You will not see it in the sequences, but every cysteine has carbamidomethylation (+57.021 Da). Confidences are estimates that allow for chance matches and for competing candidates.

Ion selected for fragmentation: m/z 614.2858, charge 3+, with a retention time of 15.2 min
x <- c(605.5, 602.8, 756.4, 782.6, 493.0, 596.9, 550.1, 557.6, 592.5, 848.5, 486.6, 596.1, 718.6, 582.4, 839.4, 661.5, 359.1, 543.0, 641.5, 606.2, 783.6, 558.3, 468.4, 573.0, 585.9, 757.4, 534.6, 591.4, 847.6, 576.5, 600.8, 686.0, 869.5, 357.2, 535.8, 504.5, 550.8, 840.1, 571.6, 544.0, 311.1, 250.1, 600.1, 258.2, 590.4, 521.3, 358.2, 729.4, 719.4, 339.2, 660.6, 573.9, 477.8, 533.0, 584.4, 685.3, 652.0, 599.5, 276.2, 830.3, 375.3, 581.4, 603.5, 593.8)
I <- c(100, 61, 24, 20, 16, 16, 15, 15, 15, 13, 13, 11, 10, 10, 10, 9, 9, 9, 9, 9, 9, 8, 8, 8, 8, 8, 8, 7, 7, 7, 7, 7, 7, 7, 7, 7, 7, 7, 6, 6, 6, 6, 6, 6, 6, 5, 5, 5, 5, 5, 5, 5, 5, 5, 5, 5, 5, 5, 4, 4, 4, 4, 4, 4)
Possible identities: {"NYKDHANELN[+0.9840]HEVEK": 0.98}
PTMs: deamidation on N10
Elemental formula: C78H117N23O29
Calculated mass: 1839.8388 Da
Backbone bonds with an ion: 10 of 14
Measured neutral mass: 1839.836 Da
Order not fixed by the main ion series: N1-Y2, N7-E8, H11-E12, E14-K15
Assigned peaks:
m/z 250.1: a2
m/z 258.2: y2-H2O
m/z 276.2: y2
m/z 375.3: y3
m/z 486.6: b8(2+)
m/z 521.3: b4
m/z 592.5: y10(2+)
m/z 600.8: b10(2+)
m/z 641.5: y5
m/z 718.6: y12(2+)
m/z 729.4: b6
m/z 756.4: y6
m/z 757.4: y6 iso1
m/z 782.6: y13(2+)
m/z 869.5: y7

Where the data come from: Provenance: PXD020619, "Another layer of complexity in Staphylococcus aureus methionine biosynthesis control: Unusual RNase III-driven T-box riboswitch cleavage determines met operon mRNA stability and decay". Taxonomy: Staphylococcus aureus subsp. aureus str. Newman. Experimental condition: strain: Newman; material: cells; medium: chemically defined medium without methionine; treatment: methionine addition after methionine deprivation; dose: 10 mM methionine; time: 60 min after methionine addition; method: Orbitrap Elite, label-free. The digest was prepared with trypsin. Fragmentation used: CID. Fragments were measured at unit resolution, so match them within 0.5 m/z.